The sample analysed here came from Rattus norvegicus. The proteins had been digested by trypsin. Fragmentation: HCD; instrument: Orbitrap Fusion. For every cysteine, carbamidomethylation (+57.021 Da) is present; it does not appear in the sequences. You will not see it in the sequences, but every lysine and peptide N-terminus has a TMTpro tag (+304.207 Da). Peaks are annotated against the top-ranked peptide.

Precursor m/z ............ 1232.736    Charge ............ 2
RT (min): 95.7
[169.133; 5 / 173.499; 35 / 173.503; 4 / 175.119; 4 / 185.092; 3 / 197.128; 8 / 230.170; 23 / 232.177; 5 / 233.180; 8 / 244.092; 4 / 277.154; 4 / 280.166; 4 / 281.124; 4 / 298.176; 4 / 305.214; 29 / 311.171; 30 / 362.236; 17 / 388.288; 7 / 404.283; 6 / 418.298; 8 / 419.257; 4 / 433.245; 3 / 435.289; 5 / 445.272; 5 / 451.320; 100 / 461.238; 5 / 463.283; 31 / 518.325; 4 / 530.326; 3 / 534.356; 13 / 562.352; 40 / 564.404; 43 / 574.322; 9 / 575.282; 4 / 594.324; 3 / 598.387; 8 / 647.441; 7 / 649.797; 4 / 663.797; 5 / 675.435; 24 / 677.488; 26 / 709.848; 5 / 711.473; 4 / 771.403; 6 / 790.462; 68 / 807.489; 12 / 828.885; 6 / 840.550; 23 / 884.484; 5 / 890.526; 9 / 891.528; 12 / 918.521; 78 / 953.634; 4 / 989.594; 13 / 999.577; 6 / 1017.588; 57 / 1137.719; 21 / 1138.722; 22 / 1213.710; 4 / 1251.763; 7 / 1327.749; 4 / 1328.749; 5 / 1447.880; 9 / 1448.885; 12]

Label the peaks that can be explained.
y1 (451.320), y2 (564.404), y3 (677.488), y4 (840.550), y5 (953.634), y7 (1137.719), y8 (1251.763), y10 (1447.880), b1 (362.236), b2 (463.283), b3 (562.352), b4 (675.435), b5 (790.462), b6 (918.521), b7 (1017.588), b9 (1213.710), b10 (1327.749), b2-18 (445.272), b7-18 (999.577), a2 (435.289), a3 (534.356), a4 (647.441), a6 (890.526), a7 (989.594), internal-VP-28 (169.133), internal-PS (185.092), internal-VP (197.128), internal-DQ (244.092), internal-LY (277.154), internal-PSL-18 (280.166), internal-PSL (298.176), internal-PVN (311.171), internal-PSLY (461.238), internal-PSLYL (574.322), cleaved tag (305.214), y7 13C (1138.722), b10 13C (1328.749), y10 13C (1448.885)

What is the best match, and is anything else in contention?
1) GTVLDQVPVNPSLYLIK (confidence 99%)

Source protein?
Spindlin-1 (Spin1, Q4V8J7), residues 74 to 90; the same sequence is also encoded elsewhere (other genes: 2).

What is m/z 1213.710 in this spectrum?
m/z 1213.710 is assigned as b9, that is, the first 9 residues (GTVLDQVPV), charge 1+.

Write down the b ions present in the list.
b1, b2, b3, b4, b5, b6, b7, b9 and b10.